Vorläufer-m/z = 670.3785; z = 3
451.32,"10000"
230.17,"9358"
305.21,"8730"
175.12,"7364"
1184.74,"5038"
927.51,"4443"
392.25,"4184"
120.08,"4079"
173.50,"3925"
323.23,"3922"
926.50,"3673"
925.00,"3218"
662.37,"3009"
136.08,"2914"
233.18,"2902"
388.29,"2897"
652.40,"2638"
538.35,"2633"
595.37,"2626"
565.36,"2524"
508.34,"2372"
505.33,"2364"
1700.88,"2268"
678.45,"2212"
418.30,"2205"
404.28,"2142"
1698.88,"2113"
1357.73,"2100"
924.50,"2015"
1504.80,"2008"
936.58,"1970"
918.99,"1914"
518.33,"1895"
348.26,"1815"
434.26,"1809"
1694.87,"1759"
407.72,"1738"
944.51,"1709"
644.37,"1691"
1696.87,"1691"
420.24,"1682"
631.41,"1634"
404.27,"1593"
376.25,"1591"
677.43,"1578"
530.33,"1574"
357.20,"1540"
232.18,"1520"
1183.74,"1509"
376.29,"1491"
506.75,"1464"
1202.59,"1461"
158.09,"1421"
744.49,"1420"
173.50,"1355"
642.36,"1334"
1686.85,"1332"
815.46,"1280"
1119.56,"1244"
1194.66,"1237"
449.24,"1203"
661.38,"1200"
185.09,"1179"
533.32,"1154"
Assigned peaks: y1 +R 175.12; y4 2+ +ISK[TMTpro] 404.27; y5 +E 936.58; y6 2+ +E 533.32; y7 +E 1194.66; y8 +Y 1357.73; y9 +F 1504.80; b1 +[TMTpro]-S 392.25; b2 +I 505.33; b3 +F 652.40; b4 +Y 815.46; b5 +E 944.51; b7 +EE 1202.59; y1-NH3 158.09; y3-NH3 677.43; b5-H2O 926.50; imm(F) 120.08; imm(Y) 136.08; tag ion 305.21
Potential peptides:
1. [TMTpro]-SIFYEEEISK[TMTpro]R (confidence 99%)
PTMs: a TMTpro tag on the N-terminus and a TMTpro tag on K10
Precursor error: +0.5 ppm
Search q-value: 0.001
Organism: Rattus norvegicus
Observed mass: 2008.114 Da
Order not shown by the fragments: I8-K10

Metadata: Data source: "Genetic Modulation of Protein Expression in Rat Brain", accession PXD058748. Organism: Rattus norvegicus. Conditions of this sample: material: whole brain. Digestion: trypsin. Fragmentation by HCD; spectra measured on Orbitrap Fusion.